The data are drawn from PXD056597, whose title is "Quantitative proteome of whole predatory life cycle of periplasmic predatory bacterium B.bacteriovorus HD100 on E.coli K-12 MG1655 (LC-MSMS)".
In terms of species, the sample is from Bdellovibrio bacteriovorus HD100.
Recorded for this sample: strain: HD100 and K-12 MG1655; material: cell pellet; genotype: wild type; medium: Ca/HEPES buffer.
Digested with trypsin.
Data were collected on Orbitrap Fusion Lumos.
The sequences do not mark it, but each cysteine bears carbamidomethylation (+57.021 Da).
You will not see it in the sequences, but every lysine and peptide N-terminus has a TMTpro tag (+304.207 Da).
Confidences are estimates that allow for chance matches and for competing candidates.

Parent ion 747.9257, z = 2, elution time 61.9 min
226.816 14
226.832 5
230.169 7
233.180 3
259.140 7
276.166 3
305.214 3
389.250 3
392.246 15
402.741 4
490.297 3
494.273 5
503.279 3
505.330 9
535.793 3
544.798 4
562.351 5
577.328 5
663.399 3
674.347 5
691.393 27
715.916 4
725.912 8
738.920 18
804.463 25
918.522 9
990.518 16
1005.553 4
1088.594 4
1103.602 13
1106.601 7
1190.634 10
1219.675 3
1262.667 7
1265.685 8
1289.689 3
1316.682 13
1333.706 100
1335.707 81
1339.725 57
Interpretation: SLGELNSTLTR (99%)
Chemical formula: C57[13C]7H112N16[15N]2O22
Calculated mass: 1493.8374 Da
Share of listed intensity explained: 31%
Observed mass: 1493.837 Da
Order not fixed by the main ion series: L5-N6, T10-R11
What each peak is:
276.166 y2
389.250 y3
490.297 y4
577.328 y5
990.518 y9
1103.602 y10
392.246 b1
505.330 b2
562.351 b3
691.393 b4
918.522 b6
1005.553 b7
1106.601 b8
1219.675 b9
259.140 y2-NH3
674.347 y6-NH3
1088.594 b8-H2O
663.399 a4
738.920 prec-H2O^2
305.214 cleaved tag